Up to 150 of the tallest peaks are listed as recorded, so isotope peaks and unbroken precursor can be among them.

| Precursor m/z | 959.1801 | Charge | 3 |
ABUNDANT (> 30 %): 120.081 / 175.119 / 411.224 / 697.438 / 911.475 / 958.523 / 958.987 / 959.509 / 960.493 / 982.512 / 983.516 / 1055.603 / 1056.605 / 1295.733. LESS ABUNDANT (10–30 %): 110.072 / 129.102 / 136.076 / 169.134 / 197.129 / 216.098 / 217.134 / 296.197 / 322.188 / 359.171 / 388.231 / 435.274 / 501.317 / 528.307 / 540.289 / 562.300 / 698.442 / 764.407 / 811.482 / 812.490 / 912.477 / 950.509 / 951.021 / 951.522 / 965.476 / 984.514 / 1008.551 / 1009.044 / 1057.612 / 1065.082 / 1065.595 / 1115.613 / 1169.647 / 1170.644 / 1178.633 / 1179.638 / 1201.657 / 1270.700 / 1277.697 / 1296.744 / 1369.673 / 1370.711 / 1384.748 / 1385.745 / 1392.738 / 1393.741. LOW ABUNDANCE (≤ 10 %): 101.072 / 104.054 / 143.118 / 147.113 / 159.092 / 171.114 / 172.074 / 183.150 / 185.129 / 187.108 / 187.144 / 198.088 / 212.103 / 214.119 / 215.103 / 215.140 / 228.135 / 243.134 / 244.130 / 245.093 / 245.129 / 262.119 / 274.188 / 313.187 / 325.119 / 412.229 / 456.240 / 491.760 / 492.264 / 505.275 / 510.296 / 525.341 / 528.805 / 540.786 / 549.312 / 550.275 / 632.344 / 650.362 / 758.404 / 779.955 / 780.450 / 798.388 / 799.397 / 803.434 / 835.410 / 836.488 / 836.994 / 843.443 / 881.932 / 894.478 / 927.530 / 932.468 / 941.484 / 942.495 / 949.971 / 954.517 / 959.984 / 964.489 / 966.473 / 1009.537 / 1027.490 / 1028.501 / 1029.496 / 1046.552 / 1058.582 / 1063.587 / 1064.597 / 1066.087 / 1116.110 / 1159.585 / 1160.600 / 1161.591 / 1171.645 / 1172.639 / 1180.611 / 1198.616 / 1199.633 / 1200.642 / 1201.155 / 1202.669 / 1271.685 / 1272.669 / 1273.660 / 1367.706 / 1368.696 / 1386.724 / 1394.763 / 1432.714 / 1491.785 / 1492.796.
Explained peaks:
mz,ion
175.119,y1 +R
274.188,y2 +V
388.231,y3 +N
501.317,y4 +I
697.438,y6 +PV
811.482,y7 +N
1055.603,y9 +PF
528.307,y9(2+)
1169.647,y10 +N
1270.700,y11 +T
1384.748,y12 +N
185.129,b2 +AL
322.188,b3 +H
435.274,b4 +I
549.312,b5 +N
650.362,b6 +T
764.407,b7 +N
911.475,b8 +F
456.240,b8(2+)
982.512,b9 +A
491.760,b9(2+)
540.289,b10(2+) +P
1178.633,b11 +V
1277.697,b12 +V
1392.738,b13 +D
1491.785,b14 +V
1367.706,y12-NH3
954.517,a9
169.134,PV-CO internal
187.108,VD-CO internal
197.129,PV internal
198.088,NT-H2O internal
212.103,NP internal
214.119,VN internal
215.103,VD internal
216.098,NT internal
217.134,PF-CO internal
228.135,IN internal
245.129,PF internal
262.119,NF internal
296.197,PVV internal
359.171,NPF internal
411.224,PVVD internal
510.296,PVVDV internal
110.072,imm(H)
120.081,imm(F)
412.229,PVVD internal 13C
492.264,b9(2+) 13C
528.805,y9(2+) 13C
540.786,b10(2+) 13C
698.442,y6 13C
812.490,y7 13C
912.477,b8 13C
983.516,b9 13C
984.514,b9 13C2
1056.605,y9 13C
1057.612,y9 13C2
1170.644,y10 13C
1171.645,y10 13C2
1172.639,y10 13C3
1179.638,b11 13C
1385.745,y12 13C
1393.741,b13 13C
1492.796,b14 13C
Proposed sequence: ALHINTNFAPVVDVNTNPFNPVINVR (confidence 0.99)
Mods: none; Elemental formula: C130H203N37O37; Theoretical neutral mass: 2874.5141 Da; Precursor mass error: +1.5 ppm; Backbone bonds with an ion: 22 of 25; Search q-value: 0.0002; Observed mass: 2874.518 Da; Order not fixed by the main ion series: A1-L2, P18-F19, P21-V22

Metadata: Digested with trypsin. Data were collected on Q Exactive.